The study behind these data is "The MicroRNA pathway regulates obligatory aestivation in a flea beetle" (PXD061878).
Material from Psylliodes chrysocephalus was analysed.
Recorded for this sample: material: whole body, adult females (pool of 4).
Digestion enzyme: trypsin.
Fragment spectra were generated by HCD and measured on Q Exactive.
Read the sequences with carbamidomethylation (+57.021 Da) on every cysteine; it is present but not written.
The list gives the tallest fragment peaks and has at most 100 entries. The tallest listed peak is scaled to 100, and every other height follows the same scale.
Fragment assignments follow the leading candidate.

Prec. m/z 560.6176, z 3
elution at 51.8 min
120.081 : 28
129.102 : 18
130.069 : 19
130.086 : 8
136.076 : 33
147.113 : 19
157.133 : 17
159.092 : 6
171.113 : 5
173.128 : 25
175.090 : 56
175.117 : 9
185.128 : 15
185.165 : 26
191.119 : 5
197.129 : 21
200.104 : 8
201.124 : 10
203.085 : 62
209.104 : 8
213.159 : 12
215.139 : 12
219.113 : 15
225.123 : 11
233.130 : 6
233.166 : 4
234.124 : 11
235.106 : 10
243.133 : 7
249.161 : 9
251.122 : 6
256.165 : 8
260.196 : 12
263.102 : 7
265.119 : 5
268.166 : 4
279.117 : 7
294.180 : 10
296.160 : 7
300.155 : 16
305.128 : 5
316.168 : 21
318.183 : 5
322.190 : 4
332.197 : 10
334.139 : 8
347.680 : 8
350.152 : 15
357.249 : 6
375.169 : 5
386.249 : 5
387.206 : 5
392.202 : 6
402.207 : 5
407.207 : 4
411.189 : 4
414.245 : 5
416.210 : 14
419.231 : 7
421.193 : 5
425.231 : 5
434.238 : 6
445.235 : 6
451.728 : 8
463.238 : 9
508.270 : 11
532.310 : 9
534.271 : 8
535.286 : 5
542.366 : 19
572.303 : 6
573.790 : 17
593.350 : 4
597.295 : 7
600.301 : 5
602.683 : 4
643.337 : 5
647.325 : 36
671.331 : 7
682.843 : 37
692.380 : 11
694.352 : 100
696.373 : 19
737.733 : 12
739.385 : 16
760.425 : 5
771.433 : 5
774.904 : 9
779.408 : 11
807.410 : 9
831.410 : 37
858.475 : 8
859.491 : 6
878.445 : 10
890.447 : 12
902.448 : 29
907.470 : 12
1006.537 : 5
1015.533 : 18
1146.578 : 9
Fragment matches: [(120.081, "F immonium"), (136.076, "Y immonium"), (157.133, "int. AI-CO"), (175.090, "a2"), (175.117, "y1"), (185.128, "int. AI"), (191.119, "int. AF-CO"), (203.085, "b2"), (209.104, "int. AH"), (219.113, "int. AF"), (251.122, "int. FM-CO"), (256.165, "int. AIA"), (279.117, "int. FM"), (316.168, "b3"), (322.190, "int. LAH"), (332.197, "int. IAF"), (347.680, "y6++"), (350.152, "int. AFM"), (387.206, "b4"), (392.202, "int. FML"), (407.207, "y7-H2O++"), (416.210, "y7++"), (434.238, "y4"), (451.728, "y8++"), (463.238, "int. IAFM"), (508.270, "y9++"), (534.271, "b5"), (573.790, "y10++"), (597.295, "y5"), (647.325, "y11++"), (682.843, "y12++"), (694.352, "y6"), (739.385, "y13++"), (774.904, "y14++"), (831.410, "y7"), (902.448, "y8"), (1015.533, "y9"), (1146.578, "y10")]
ID: MAIAFMLAHPYGTTR
Conf.: 99%
Chemical formula: C76H118N20O19S2
Precursor mass error: -0.8 ppm
Intensity explained: 56%
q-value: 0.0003
Protein: Alpha-amylase (PSYICH_LOCUS12704, A0A9P0GIJ6)
Protein positions: 320-334
Species: Psylliodes chrysocephalus
Measured neutral mass: 1678.831 Da